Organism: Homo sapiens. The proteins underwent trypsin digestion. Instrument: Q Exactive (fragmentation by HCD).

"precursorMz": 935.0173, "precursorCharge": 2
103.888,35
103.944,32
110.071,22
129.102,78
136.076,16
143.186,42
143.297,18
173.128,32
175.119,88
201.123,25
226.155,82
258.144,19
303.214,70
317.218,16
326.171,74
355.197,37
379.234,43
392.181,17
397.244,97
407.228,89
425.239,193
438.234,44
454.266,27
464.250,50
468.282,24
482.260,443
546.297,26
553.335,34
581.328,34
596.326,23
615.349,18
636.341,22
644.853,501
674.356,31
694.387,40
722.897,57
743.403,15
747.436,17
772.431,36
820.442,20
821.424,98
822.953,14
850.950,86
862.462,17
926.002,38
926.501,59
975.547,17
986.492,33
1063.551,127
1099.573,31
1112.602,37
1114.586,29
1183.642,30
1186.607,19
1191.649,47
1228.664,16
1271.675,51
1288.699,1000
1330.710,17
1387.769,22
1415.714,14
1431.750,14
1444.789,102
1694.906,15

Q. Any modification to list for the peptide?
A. Yes, the peptide has cyclisation to pyroglutamate on the N-terminus.

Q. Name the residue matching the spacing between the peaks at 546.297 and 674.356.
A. With a residue mass of 128.059, glutamine (Q) matches the gap of 128.059.

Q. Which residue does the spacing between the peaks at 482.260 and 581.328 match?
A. The residue matching the gap of 99.068 is valine (V), residue mass 99.068.

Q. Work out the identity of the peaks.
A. 1288.699 [y10] | 644.853 [y10^2] | 482.260 [b5] | 425.239 [b4] | 1063.551 [y8] | 1444.789 [y12] | 821.424 [y6] | 397.244 [a4] | 407.228 [b4-18] | 175.119 [y1] | 226.155 [internal-PK] | 326.171 [b3] | 303.214 [y2] | 926.501 [p-17^2] | 722.897 [y12^2] | 1271.675 [y10-17] | 464.250 [b5-18] | 1191.649 [y9] | 694.387 [y11^2] | 926.002 [p-18^2] | 355.197 [internal-PKE] | 772.431 [y13^2] | 581.328 [b6] | 553.335 [a6] | 173.128 [internal-TV-28] | 674.356 [y5] | 454.266 [a5] | 546.297 [y4] | 201.123 [internal-TV] | 468.282 [internal-PKEI] | 596.326 [y9^2] | 1387.769 [y11] | 636.341 [y10-17^2] | 258.144 [internal-KE] | 615.349 [internal-PKEIF] | 743.403 [internal-PKEIFQ] | 1694.906 [b15] | 822.953 [y14^2]

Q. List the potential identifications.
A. (pyro)-QLTVGVPKEIFQNEKR
Conf.: confident

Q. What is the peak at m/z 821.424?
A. m/z 821.424 is y6: the last 6 residues (FQNEKR), charge 1+.

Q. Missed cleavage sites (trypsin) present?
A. Missed after K8 and K15; count 2.

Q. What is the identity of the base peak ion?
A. m/z 1288.699 is y10: the last 10 residues (PKEIFQNEKR), charge 1+.

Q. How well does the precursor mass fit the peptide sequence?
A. The computed m/z is 935.0151; the error is therefore +2.4 ppm.